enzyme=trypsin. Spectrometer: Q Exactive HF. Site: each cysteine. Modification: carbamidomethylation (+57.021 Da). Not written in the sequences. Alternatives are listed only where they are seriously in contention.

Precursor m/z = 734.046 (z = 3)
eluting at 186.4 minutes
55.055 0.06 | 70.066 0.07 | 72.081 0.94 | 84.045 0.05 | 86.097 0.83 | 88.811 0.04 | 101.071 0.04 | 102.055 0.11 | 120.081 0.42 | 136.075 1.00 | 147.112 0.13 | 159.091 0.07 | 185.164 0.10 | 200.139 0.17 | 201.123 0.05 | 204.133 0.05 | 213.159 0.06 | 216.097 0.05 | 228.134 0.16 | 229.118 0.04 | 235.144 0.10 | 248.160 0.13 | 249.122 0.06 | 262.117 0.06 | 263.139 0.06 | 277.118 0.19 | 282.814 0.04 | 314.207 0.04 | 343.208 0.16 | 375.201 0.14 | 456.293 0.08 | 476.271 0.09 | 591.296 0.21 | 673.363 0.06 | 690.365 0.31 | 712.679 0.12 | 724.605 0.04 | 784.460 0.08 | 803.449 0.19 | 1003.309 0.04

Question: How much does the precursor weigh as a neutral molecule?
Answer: It comes to 2199.116 Da, via (m/z − 1.00728) × 3.

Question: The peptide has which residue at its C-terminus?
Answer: Lysine (K).

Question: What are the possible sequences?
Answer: NLFQGLGEFEYVLVDDITK (confidence 99%)

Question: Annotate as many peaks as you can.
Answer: 147.112 y1, 248.160 y2, 476.271 y4, 591.296 y5, 690.365 y6, 803.449 y7, 228.134 b2, 375.201 b3, 673.363 b6, 200.139 a2, 185.164 internal VL-CO, 201.123 internal DI-CO, 213.159 internal VL, 229.118 internal DI, 235.144 internal YV-CO, 249.122 internal EF-CO, 263.139 internal YV, 277.118 internal EF, 72.081 V immonium, 84.045 E-H2O immonium, 86.097 L/I immonium, 101.071 Q immonium, 102.055 E immonium, 120.081 F immonium, 136.075 Y immonium

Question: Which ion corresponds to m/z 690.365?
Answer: The m/z 690.365 peak is y6, meaning the last 6 residues (VDDITK), charge 1+.

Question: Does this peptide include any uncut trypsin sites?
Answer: It has none.

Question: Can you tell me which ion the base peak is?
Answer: Identity of m/z 136.075: Y immonium - the immonium ion of tyrosine.